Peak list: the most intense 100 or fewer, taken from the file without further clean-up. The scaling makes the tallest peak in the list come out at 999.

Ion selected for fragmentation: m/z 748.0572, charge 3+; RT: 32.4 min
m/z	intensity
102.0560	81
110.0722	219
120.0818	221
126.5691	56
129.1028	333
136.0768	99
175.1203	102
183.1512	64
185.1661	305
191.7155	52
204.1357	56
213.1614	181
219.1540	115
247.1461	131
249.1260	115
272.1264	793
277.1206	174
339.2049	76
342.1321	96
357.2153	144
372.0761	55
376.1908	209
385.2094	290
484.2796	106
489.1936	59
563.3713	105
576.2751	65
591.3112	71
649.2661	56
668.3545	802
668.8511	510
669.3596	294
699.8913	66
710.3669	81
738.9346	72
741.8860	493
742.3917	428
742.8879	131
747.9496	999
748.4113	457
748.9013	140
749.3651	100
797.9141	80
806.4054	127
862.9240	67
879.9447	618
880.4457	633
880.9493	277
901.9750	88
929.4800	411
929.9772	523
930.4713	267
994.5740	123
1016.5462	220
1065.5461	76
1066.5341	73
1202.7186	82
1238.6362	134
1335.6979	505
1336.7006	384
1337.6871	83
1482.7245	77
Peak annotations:
* 175.1203 = y1
* 563.3713 = y4
* 994.5740 = y8
* 1238.6362 = y10
* 1335.6979 = y11
* 668.3545 = y11++
* 741.8860 = y12++
* 806.4054 = y13++
* 879.9447 = y14++
* 929.4800 = y15++
* 272.1264 = b3
* 385.2094 = b4
* 484.2796 = b5
* 357.2153 = a4
* 185.1661 = internal VI-CO
* 213.1614 = internal VI
* 247.1461 = internal VF
* 249.1260 = internal FE-CO
* 277.1206 = internal FE
* 342.1321 = internal PED
* 376.1908 = internal VFE
* 102.0560 = imm(E)
* 120.0818 = imm(F)
* 668.8511 = y11++ M+1
* 742.3917 = y12++ M+1
* 742.8879 = y12++ M+2
* 880.4457 = y14++ M+1
* 880.9493 = y14++ M+2
* 929.9772 = y15++ M+1
* 930.4713 = y15++ M+2
* 1336.7006 = y11 M+1
Leading candidate: GDVIVFEFPEDTSKDFIKR
Match confidence: confident
Modified residues: none; Chemical formula: C103H156N24O32; Theoretical neutral mass: 2241.1317 Da; Mass error: +8.0 ppm; Explained intensity: 68%; Backbone bonds with an ion: 10 of 18; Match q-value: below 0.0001; Protein match: Signal peptidase I (lepB, A0A4P6HK74); Location: 78-96; Measured neutral mass: 2241.150 Da; Order not shown by the fragments: G1-V3, E10-D11, T12-D15, F16-K18

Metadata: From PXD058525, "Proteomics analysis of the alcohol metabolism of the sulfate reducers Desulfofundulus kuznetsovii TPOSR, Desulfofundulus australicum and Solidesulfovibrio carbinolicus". Digestion was done with trypsin. Precursors were fragmented using HCD; instrument: Orbitrap Exploris 480.